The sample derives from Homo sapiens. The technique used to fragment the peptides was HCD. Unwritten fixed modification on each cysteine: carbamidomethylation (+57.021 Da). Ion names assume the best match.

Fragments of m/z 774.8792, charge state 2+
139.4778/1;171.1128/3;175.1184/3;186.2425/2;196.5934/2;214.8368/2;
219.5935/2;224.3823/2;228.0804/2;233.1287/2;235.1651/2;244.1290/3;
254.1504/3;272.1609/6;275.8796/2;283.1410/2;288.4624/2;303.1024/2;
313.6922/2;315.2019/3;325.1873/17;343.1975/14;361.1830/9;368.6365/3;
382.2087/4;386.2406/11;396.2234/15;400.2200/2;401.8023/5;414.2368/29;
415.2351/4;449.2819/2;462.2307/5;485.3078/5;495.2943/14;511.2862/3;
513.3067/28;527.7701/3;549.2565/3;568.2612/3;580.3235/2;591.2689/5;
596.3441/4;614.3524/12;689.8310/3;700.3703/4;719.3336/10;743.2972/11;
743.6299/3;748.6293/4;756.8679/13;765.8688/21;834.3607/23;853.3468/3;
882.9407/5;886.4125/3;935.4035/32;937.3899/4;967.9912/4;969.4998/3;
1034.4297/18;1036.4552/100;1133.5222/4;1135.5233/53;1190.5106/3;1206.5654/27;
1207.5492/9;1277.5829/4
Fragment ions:
  171.1128 b2
  175.1184 y1
  244.1290 int. TAA
  254.1504 b3-H2O
  272.1609 b3
  315.2019 a4
  325.1873 b4-H2O
  343.1975 b4
  361.1830 y3
  386.2406 a5
  396.2234 b5-H2O
  414.2368 b5
  462.2307 y4
  485.3078 a6
  495.2943 b6-H2O
  513.3067 b6
  568.2612 y10++
  591.2689 y5
  596.3441 b7-H2O
  614.3524 b7
  689.8310 y13++
  719.3336 y6
  765.8688 precursor-H2O++
  834.3607 y7
  935.4035 y8
  1036.4552 y9
  1135.5233 y10
  1206.5654 y11
  1277.5829 y12
Sequence: GLTAAVTTDQETGER - 0.99
Calculated mass: 1547.7427 Da
Source protein: DNA replication licensing factor MCM3 (MCM3, P25205)
Taxon: Homo sapiens
Measured neutral mass: 1547.744 Da